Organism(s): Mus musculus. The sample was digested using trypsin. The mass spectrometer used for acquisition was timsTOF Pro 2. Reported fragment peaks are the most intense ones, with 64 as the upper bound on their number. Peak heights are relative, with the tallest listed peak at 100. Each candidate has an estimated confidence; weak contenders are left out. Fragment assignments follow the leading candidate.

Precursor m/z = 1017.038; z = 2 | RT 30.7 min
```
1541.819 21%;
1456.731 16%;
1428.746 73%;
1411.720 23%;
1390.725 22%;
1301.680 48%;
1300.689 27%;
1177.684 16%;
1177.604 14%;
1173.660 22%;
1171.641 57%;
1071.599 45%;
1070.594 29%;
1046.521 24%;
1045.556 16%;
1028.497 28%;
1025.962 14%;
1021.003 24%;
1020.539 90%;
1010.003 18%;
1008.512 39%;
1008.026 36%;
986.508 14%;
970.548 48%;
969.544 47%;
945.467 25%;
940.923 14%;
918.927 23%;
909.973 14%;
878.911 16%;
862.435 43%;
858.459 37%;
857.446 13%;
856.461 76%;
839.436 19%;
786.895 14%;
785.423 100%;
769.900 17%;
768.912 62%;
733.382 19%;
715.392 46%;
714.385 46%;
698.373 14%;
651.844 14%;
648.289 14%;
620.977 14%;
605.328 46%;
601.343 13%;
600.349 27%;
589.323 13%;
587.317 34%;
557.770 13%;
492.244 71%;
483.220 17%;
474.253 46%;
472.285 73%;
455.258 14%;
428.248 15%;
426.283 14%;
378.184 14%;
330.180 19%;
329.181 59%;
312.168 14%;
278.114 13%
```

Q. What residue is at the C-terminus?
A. It is arginine (R).

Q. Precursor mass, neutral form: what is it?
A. 2032.061 Da, where the mass equals 2 times (m/z − 1.00728).

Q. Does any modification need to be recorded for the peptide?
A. The answer is no.

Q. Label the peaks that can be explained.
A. 278.114 is int(NY); 329.181 is b3; 455.258 is y4-17; 472.285 is y4; 492.244 is b4; 587.317 is b5-18; 600.349 is y5; 605.328 is b5; 714.385 is y6; 733.382 is b6; 785.423 is y7; 839.436 is y8-17; 856.461 is y8; 862.435 is b7; 909.973 is y16^2; 945.467 is b8-18; 969.544 is y9; 970.548 is y9 13C; 1008.026 is p-18^2; 1008.512 is p-17^2; 1046.521 is b9-18; 1070.594 is y10; 1171.641 is y11; 1177.604 is b10; 1300.689 is y12; 1301.680 is b12-18; 1411.720 is y13-17; 1428.746 is y13; 1541.819 is y14

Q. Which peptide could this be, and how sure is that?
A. TINYLQETTLAANQPLSR (prob. 0.99)

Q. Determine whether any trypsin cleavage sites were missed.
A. Missed sites: 0.

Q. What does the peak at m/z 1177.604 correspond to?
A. For m/z 1177.604, the assignment is b10: the first 10 residues (TINYLQETTL), charge 1+.

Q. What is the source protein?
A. Lysosomal alpha-mannosidase (Man2b1, O09159), residues 948 to 965.